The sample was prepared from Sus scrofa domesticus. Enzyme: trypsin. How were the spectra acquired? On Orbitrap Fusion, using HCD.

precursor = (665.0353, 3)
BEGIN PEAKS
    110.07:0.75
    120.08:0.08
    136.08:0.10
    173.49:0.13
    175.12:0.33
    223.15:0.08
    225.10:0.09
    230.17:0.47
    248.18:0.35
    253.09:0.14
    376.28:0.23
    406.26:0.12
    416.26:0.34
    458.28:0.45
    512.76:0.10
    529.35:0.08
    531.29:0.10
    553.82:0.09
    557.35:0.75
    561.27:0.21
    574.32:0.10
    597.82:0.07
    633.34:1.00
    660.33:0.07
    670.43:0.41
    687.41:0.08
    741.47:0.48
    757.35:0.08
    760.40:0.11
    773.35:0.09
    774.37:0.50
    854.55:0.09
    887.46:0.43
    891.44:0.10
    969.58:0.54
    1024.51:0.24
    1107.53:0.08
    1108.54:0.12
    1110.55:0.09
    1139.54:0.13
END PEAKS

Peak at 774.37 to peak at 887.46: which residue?
Peak-to-peak difference 113.09; matches leucine or isoleucine (L/I), residue mass 113.08.

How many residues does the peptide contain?
14 amino acid residues.

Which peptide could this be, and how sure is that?
[TMT6plex]-K[Succinyl]VLAIDHLNEDQLR, 90%

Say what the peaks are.
ion	m/z
y1	175.12
y3	416.26
y4	531.29
y5	660.33
y6	774.37
y7	887.46
y8	1024.51
y8(2+)	512.76
y9	1139.54
b1	458.28
b2	557.35
b3	670.43
b4	741.47
b5	854.55
b6	969.58
b7(2+)	553.82
y6-NH3	757.35
y9-H2O(2+)	561.27
a2	529.35
int(DH-CO)	225.10
int(DH)	253.09
Imm-H	110.07
intact tag	230.17